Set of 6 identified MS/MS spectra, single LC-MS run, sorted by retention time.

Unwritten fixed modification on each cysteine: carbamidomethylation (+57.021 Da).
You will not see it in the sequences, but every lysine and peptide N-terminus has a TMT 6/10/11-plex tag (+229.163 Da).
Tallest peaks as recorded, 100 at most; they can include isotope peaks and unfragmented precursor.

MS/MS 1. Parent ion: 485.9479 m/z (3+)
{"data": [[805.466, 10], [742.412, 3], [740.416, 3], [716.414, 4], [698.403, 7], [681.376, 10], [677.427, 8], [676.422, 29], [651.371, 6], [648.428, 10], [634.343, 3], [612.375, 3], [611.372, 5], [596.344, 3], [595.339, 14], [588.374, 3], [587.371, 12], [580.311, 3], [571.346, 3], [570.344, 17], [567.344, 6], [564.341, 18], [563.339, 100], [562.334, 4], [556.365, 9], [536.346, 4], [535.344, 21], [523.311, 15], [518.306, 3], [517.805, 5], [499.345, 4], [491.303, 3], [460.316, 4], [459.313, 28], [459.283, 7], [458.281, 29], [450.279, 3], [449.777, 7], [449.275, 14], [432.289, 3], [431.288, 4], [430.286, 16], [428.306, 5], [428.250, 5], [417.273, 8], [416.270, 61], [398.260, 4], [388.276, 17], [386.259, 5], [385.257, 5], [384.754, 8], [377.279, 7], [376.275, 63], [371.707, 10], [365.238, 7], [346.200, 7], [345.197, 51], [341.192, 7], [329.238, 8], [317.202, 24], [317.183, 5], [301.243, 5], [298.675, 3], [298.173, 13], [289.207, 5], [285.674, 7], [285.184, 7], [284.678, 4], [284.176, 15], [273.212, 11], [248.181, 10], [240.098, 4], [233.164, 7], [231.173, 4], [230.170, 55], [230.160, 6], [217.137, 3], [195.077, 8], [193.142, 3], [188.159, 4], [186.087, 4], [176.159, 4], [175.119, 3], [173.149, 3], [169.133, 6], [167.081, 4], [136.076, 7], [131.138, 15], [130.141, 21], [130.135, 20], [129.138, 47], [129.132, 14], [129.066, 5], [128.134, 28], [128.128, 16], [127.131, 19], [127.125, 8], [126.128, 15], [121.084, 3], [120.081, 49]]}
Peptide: SVFLEQM[Oxidation]K
P(correct): 99%
Intensity explained: 63% | Cleavages seen: 7 of 7 | Taxon: Homo sapiens
Interpreted peaks: 120.08 is Imm-F | 121.08 is Imm-F isotope | 126.13 is reporter | 127.13 is reporter | 127.13 is reporter | 128.13 is reporter | 128.13 is reporter | 129.13 is reporter | 129.14 is reporter | 130.14 is reporter | 130.14 is reporter | 131.14 is reporter | 230.17 is cleaved tag | 231.17 is cleaved tag isotope | 289.21 is a1 | 317.20 is b1 | 376.28 is y1 | 377.28 is y1 isotope | 388.28 is a2 | 398.26 is b2-H2O | 416.27 is b2 | 417.27 is b2 isotope | 459.31 is y2-CH4SO | 460.32 is y2-CH4SO isotope | 523.31 is y2 | 535.34 is a3 | 536.35 is a3 isotope | 563.34 is b3 | 564.34 is b3 isotope | 587.37 is y3-CH4SO | 588.37 is y3-CH4SO isotope | 634.34 is y3-NH3 | 648.43 is a4 | 651.37 is y3 | 676.42 is b4 | 677.43 is b4 isotope | 716.41 is y4-CH4SO | 805.47 is b5

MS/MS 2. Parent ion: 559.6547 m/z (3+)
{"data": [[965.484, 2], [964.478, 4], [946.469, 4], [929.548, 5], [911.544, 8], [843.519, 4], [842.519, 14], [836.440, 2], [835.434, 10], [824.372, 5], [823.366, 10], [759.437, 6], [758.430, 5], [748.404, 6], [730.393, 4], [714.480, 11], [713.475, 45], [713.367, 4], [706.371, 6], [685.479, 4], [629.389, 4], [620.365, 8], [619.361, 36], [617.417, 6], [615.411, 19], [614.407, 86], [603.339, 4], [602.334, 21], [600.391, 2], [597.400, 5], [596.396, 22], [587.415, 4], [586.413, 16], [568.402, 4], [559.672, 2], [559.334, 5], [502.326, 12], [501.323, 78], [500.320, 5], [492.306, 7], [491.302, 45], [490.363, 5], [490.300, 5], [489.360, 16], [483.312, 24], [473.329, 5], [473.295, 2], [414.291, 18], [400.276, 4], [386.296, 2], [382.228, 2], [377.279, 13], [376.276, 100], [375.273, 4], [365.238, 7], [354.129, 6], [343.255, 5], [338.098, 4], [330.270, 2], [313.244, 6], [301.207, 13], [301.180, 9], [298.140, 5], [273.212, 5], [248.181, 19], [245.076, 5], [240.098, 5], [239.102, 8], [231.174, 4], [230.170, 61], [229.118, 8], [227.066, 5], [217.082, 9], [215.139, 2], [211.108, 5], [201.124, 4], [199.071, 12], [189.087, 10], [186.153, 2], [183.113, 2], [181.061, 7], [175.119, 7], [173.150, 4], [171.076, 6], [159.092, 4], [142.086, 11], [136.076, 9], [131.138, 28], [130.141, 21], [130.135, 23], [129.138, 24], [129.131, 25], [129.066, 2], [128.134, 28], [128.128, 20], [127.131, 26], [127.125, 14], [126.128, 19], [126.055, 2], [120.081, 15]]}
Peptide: ALSIVESEQDK
P(correct): 99%
Intensity explained: 81% | Cleavages seen: 10 of 10 | Taxon: Homo sapiens
Interpreted peaks: 126.13 is reporter | 127.13 is reporter | 127.13 is reporter | 128.13 is reporter | 128.13 is reporter | 129.13 is reporter | 129.14 is reporter | 130.14 is reporter | 130.14 is reporter | 131.14 is reporter | 183.11 is internal LS-H2O | 189.09 is internal ES-CO | 199.07 is internal ES-H2O | 201.12 is internal LS | 211.11 is internal VE-H2O | 217.08 is internal ES | 229.12 is internal VE | 230.17 is cleaved tag | 231.17 is cleaved tag isotope | 273.21 is a1 | 301.18 is y3-H2O^2 | 301.21 is b1 | 376.28 is y1 | 377.28 is y1 isotope | 386.30 is a2 | 414.29 is b2 | 473.30 is y2-H2O | 473.33 is a3 | 483.31 is b3-H2O | 491.30 is y2 | 492.31 is y2 isotope | 501.32 is b3 | 502.33 is b3 isotope | 586.41 is a4 | 587.42 is a4 isotope | 596.40 is b4-H2O | 597.40 is b4-H2O isotope | 602.33 is y3-NH3 | 603.34 is y3-NH3 isotope | 614.41 is b4 | 615.41 is b4 isotope | 619.36 is y3 | 620.37 is y3 isotope | 685.48 is a5 | 713.48 is b5 | 714.48 is b5 isotope | 730.39 is y4-H2O | 748.40 is y4 | 835.43 is y5 | 836.44 is y5 isotope | 842.52 is b6 | 843.52 is b6 isotope | 911.54 is b7-H2O | 929.55 is b7 | 946.47 is y6-H2O | 964.48 is y6 | 965.48 is y6 isotope

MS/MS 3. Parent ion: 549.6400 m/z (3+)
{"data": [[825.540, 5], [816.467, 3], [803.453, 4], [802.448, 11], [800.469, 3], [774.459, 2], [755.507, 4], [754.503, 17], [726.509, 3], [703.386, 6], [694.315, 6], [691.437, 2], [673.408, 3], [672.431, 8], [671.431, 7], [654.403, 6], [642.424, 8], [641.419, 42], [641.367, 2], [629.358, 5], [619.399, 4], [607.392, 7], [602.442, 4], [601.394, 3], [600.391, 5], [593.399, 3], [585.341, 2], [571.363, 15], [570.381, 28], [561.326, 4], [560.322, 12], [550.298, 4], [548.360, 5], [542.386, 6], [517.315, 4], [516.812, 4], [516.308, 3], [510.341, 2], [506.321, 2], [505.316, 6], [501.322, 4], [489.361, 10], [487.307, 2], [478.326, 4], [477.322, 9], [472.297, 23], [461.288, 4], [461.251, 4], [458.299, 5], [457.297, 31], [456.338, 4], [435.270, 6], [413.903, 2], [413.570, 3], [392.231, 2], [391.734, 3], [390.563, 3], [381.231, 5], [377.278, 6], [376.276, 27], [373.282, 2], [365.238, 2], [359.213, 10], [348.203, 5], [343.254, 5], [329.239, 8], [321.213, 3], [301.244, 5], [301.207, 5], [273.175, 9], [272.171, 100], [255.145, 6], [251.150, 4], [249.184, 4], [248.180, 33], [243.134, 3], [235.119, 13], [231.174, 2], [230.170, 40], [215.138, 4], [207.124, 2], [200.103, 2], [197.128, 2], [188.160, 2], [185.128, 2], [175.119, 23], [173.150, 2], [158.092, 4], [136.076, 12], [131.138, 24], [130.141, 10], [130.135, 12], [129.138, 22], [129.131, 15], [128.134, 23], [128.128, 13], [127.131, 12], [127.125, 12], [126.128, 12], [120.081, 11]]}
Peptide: VQIALAQYSGDPR
P(correct): 99%
Intensity explained: 57% | Cleavages seen: 9 of 12 | Taxon: Homo sapiens
Interpreted peaks: 126.13 is reporter | 127.13 is reporter | 127.13 is reporter | 128.13 is reporter | 128.13 is reporter | 129.13 is reporter | 129.14 is reporter | 130.14 is reporter | 130.14 is reporter | 131.14 is reporter | 136.08 is Imm-Y | 158.09 is y1-NH3 | 175.12 is y1 | 185.13 is internal IA | 200.10 is internal AQ | 230.17 is cleaved tag | 231.17 is cleaved tag isotope | 255.15 is y2-NH3 | 272.17 is y2 | 273.18 is y2 isotope | 301.24 is a1 | 329.24 is b1 | 457.30 is b2 | 458.30 is b2 isotope | 542.39 is a3 | 570.38 is b3 | 641.42 is b4 | 642.42 is b4 isotope | 694.32 is y6 | 726.51 is a5 | 754.50 is b5 | 755.51 is b5 isotope | 825.54 is b6

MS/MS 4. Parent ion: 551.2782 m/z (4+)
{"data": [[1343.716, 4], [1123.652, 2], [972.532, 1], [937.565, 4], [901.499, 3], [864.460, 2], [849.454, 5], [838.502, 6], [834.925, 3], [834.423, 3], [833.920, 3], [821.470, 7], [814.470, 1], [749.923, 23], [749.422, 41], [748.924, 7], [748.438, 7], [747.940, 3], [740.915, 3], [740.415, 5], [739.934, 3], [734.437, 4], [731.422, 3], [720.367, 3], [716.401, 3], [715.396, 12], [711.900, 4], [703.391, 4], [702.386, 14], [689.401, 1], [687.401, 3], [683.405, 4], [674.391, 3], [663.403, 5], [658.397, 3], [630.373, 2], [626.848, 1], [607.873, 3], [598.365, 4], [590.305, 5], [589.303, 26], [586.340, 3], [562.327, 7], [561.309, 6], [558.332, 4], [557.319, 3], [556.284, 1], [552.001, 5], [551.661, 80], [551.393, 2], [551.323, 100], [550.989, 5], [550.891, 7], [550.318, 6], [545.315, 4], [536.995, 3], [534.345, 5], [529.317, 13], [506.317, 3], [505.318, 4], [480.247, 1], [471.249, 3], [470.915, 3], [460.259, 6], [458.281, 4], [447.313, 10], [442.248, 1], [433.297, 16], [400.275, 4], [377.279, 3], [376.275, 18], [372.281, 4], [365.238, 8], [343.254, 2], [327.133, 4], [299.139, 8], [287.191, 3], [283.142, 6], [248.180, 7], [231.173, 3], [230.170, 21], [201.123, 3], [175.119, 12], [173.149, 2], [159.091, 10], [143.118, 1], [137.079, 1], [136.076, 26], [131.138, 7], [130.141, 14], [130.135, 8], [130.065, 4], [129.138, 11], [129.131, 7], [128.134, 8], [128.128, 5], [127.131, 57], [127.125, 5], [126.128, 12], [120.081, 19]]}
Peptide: TEEIFYYYDTNTGK
P(correct): 99%
Intensity explained: 40% | Cleavages seen: 8 of 13 | Taxon: Homo sapiens
Interpreted peaks: 120.08 is Imm-F | 126.13 is reporter | 127.13 is reporter | 127.13 is reporter | 128.13 is reporter | 128.13 is reporter | 129.13 is reporter | 129.14 is reporter | 130.14 is reporter | 130.14 is reporter | 131.14 is reporter | 136.08 is Imm-Y | 137.08 is Imm-Y isotope | 230.17 is cleaved tag | 231.17 is cleaved tag isotope | 299.14 is internal YY-CO | 327.13 is internal YY | 376.28 is y1 | 377.28 is y1 isotope | 433.30 is y2 | 442.25 is b2-H2O | 460.26 is b2 | 534.35 is y3 | 561.31 is a3 | 589.30 is b3 | 590.31 is b3 isotope | 630.37 is y4-H2O | 674.39 is a4 | 702.39 is b4 | 703.39 is b4 isotope | 731.42 is y5-H2O | 849.45 is b5 | 864.46 is y6

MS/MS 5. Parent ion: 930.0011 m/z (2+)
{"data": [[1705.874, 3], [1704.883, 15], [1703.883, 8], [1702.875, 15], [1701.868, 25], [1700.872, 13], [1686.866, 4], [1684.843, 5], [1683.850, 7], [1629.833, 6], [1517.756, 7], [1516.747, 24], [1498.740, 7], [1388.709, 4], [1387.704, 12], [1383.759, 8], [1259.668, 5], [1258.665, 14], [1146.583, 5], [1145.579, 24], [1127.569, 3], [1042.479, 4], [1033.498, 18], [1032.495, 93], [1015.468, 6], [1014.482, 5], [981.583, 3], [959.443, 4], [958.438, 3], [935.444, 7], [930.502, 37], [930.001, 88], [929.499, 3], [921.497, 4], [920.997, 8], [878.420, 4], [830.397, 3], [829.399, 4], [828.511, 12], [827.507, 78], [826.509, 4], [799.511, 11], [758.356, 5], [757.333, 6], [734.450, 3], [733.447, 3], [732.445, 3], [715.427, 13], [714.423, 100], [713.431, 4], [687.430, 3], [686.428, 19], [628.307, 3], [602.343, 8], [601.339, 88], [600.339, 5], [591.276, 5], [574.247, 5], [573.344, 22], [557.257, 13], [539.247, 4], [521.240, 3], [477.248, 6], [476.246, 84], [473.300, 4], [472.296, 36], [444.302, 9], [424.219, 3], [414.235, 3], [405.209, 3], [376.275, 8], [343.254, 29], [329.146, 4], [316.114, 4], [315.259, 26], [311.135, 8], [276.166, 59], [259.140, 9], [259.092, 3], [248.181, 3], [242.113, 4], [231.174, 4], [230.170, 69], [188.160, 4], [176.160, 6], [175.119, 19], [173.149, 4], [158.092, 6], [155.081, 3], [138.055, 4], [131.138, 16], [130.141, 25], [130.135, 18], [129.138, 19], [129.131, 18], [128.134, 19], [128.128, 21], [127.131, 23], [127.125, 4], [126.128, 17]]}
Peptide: IEELLPGSSIDAETR
P(correct): 99%
Intensity explained: 86% | Cleavages seen: 12 of 14 | Taxon: Homo sapiens
Interpreted peaks: 126.13 is reporter | 127.13 is reporter | 127.13 is reporter | 128.13 is reporter | 128.13 is reporter | 129.13 is reporter | 129.14 is reporter | 130.14 is reporter | 130.14 is reporter | 131.14 is reporter | 155.08 is internal PG | 158.09 is y1-NH3 | 175.12 is y1 | 230.17 is cleaved tag | 231.17 is cleaved tag isotope | 242.11 is internal PGS | 259.09 is internal EE | 259.14 is y2-NH3 | 276.17 is y2 | 315.26 is a1 | 316.11 is internal DAE | 329.15 is internal PGSS | 343.25 is b1 | 405.21 is y3 | 444.30 is a2 | 472.30 is b2 | 473.30 is b2 isotope | 476.25 is y4 | 477.25 is y4 isotope | 557.26 is internal PGSSID | 573.34 is a3 | 574.25 is y5-NH3 | 591.28 is y5 | 601.34 is b3 | 602.34 is b3 isotope | 686.43 is a4 | 687.43 is a4 isotope | 714.42 is b4 | 715.43 is b4 isotope | 799.51 is a5 | 827.51 is b5 | 828.51 is b5 isotope | 878.42 is y8 | 921.00 is precursor-H2O^2 | 921.50 is precursor-H2O^2 isotope | 930.00 is precursor^2 | 930.50 is precursor^2 isotope | 935.44 is y9 | 981.58 is b7 | 1014.48 is y10-H2O | 1015.47 is y10-NH3 | 1032.50 is y10 | 1033.50 is y10 isotope | 1127.57 is y11-H2O | 1145.58 is y11 | 1146.58 is y11 isotope | 1258.67 is y12 | 1259.67 is y12 isotope | 1383.76 is b11 | 1387.70 is y13 | 1388.71 is y13 isotope | 1498.74 is y14-H2O | 1516.75 is y14 | 1517.76 is y14 isotope

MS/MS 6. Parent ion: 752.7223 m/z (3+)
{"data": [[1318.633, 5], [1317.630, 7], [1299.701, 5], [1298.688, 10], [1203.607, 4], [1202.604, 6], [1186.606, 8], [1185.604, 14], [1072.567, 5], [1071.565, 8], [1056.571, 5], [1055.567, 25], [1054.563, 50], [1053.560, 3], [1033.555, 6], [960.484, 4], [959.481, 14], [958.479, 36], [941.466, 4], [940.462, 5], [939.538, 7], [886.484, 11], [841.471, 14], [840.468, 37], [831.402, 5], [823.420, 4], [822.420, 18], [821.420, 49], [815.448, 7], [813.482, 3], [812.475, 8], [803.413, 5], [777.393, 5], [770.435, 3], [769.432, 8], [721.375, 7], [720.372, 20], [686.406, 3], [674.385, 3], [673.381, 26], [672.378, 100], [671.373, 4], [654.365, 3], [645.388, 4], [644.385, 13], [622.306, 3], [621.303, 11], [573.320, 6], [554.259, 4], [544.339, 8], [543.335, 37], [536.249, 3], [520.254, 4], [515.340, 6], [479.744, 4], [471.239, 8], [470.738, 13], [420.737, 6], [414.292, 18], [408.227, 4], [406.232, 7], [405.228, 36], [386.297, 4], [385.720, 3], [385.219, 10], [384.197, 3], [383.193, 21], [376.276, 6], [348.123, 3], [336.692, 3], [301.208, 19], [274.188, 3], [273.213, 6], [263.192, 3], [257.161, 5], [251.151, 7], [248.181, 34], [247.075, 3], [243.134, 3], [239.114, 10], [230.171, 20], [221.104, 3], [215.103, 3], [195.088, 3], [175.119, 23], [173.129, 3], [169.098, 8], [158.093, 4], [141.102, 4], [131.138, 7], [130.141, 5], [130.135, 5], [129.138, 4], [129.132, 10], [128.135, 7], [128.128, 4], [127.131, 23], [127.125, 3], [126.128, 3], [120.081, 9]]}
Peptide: ALEEPAVDMLHTVTDMVR
P(correct): 99%
Intensity explained: 87% | Cleavages seen: 17 of 17 | Taxon: Homo sapiens
Interpreted peaks: 126.13 is reporter | 127.13 is reporter | 127.13 is reporter | 128.13 is reporter | 128.14 is reporter | 129.13 is reporter | 129.14 is reporter | 130.14 is reporter | 130.14 is reporter | 131.14 is reporter | 141.10 is internal PA-CO | 158.09 is y1-NH3 | 169.10 is internal PA | 175.12 is y1 | 215.10 is internal VD | 221.10 is internal HT-H2O | 230.17 is cleaved tag | 239.11 is internal HT | 243.13 is internal LE | 247.08 is internal DM | 251.15 is internal LH | 257.16 is y2-NH3 | 273.21 is a1 | 274.19 is y2 | 301.21 is b1 | 348.12 is internal TDM | 383.19 is internal PAVD | 384.20 is internal PAVD isotope | 386.30 is a2 | 405.23 is y3 | 406.23 is y3 isotope | 414.29 is b2 | 470.74 is y8-H2O^2 | 471.24 is y8-H2O^2 isotope | 479.74 is y8^2 | 515.34 is a3 | 520.25 is y4 | 543.34 is b3 | 544.34 is b3 isotope | 621.30 is y5 | 622.31 is y5 isotope | 644.39 is a4 | 645.39 is a4 isotope | 654.37 is b4-H2O | 672.38 is b4 | 673.38 is b4 isotope | 674.39 is b4 2nd isotope | 720.37 is y6 | 721.38 is y6 isotope | 769.43 is b5 | 770.44 is b5 isotope | 803.41 is y7-H2O | 812.48 is a6 | 813.48 is a6 isotope | 821.42 is y7 | 822.42 is y7 isotope | 823.42 is y7 2nd isotope | 840.47 is b6 | 841.47 is b6 isotope | 939.54 is b7 | 940.46 is y8-H2O | 941.47 is y8-H2O isotope | 958.48 is y8 | 959.48 is y8 isotope | 960.48 is y8 2nd isotope | 1053.56 is y9-H2O | 1054.56 is b8 | 1055.57 is b8 isotope | 1056.57 is b8 2nd isotope | 1071.57 is y9 | 1072.57 is y9 isotope | 1185.60 is b9 | 1186.61 is b9 isotope | 1202.60 is y10 | 1203.61 is y10 isotope | 1298.69 is b10 | 1299.70 is b10 isotope | 1317.63 is y11 | 1318.63 is y11 isotope

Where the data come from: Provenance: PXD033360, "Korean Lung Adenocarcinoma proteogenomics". The sample material stems from Homo sapiens. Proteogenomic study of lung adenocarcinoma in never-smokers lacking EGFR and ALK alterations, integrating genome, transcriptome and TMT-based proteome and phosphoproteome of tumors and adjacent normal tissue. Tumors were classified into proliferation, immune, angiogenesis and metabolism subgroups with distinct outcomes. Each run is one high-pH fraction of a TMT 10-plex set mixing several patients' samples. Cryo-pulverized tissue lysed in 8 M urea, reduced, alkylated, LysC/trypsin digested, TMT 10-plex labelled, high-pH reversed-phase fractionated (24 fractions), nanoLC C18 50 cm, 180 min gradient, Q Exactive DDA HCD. Sample conditions: material: lung tissue; clinical group: never-smoker lung adenocarcinoma without EGFR or ALK alteration; extract: tryptic peptides, high-pH reversed-phase fraction, global proteome; fraction: 11. The peptides come from proteins digested with trypsin. Instrument: Q Exactive (fragmentation by HCD).